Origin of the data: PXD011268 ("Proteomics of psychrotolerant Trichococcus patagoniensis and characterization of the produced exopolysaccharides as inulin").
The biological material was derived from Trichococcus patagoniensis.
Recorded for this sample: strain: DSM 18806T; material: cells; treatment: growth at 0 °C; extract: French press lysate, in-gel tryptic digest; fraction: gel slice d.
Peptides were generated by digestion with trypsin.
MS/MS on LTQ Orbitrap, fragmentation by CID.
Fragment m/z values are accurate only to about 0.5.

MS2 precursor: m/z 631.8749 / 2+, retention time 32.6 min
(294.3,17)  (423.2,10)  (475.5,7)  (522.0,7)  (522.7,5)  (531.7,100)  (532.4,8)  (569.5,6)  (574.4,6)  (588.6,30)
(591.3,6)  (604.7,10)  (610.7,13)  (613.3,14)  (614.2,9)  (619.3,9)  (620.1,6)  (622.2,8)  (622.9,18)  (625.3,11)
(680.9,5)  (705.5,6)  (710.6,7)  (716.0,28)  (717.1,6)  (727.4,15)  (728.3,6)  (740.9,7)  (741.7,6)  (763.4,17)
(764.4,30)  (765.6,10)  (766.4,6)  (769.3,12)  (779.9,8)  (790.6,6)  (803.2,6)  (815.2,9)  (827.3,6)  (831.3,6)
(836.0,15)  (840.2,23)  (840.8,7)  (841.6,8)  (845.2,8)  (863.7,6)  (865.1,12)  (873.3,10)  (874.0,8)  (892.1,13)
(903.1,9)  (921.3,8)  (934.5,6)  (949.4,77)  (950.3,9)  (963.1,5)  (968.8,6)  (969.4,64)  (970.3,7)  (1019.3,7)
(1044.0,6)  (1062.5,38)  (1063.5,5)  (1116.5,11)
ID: SLIGKEIVEFK (99%)
Mods: none
Cleavages seen: 7 of 10
Protein: Alkyl hydroperoxide reductase C (C8U37_1081, A0A2T5IKS8)
Location: 2-12
Taxon: Trichococcus patagoniensis
Order not fixed by the main ion series: G4-K5, E6-V8
What each peak is: y(9)++ (531.7), y(8)+ (949.4), b(9)+ (969.4), y(9)+ (1062.5), y(10)++ (588.6), y(6)+ (764.4), b(8)+ (840.2), precursor-H2O++ (622.9), y(2)+ (294.3), b(10)+ (1116.5), y(3)+ (423.2), y(8)+ M+1 (950.3), b(9)+ M+1 (970.3), y(9)+ M+1 (1063.5)